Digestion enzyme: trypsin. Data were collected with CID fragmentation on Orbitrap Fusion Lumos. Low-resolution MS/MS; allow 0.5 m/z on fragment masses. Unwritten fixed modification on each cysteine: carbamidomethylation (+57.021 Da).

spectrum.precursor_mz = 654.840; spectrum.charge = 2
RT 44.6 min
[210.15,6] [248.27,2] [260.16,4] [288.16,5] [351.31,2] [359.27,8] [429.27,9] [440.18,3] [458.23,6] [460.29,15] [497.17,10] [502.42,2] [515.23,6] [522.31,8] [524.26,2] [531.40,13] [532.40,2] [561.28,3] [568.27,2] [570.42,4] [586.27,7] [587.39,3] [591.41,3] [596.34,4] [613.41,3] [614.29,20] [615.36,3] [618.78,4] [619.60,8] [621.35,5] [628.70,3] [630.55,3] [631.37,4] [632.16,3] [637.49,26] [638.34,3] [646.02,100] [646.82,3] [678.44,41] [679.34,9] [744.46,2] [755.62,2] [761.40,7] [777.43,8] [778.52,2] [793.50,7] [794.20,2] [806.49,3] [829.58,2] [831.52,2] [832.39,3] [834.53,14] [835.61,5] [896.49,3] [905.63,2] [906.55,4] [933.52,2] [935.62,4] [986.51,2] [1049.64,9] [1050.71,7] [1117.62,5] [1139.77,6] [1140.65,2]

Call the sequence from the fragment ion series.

For precursor m/z 654.840 and charge 2+: neutral mass 1307.665 Da.

y ladder as read from the C-terminus, with water plus a proton (19.018) as the base:
y2 288.16: +269.14 = maybe L/I + R; order not shown
y3 359.27: +71.11 = A
y4 460.29: +101.02 = T
y5 531.40: +71.11 = A
y6 678.44: +147.04 = F
y7 777.43: +98.99 = V
y8 834.53: +57.10 = G
y9 935.62: +101.09 = T
y(n) 1049.64: +114.02 = tentatively N, or G + G
The last y ion falls 259.03 short of MH+, which corresponds to maybe C(+57.02) + V, or K/Q + M; order not shown

Take a proton (1.007) as the start and read the b series from the N-terminus:
b2 260.16: +259.15 = maybe C(+57.02) + V, or K/Q + M; order not shown
b(n) 631.37: +371.21 = an unassigned stretch

Putting the steps together: [259.15 Da][114.02 Da]TGVFATA[269.14 Da]. This is not a full sequence.

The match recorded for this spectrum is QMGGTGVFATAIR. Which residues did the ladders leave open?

QM weighs 259.099, for the gap of 259.15.
GG weighs 114.043, for the gap of 114.02.
IR weighs 269.185, for the gap of 269.14.
Total: 1307.666 Da calculated, 1307.665 Da from the precursor.

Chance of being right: 99%
Peak annotations:
b2	260.16
y2	288.16
y3	359.27
b5-NH3	458.23
y4	460.29
y10^2	497.17
b6-NH3	515.23
y5	531.40
b7-H2O	613.41
b7-NH3	614.29
b7-NH3 isotope	615.36
b7	631.37
precursor-H2O^2	646.02
y6	678.44
y6 isotope	679.34
b8-NH3	761.40
y7	777.43
b9-NH3	832.39
y8	834.53
y8 isotope	835.61
b10-NH3	933.52
y9	935.62
y11	1049.64
y11 isotope	1050.71
b12-NH3	1117.62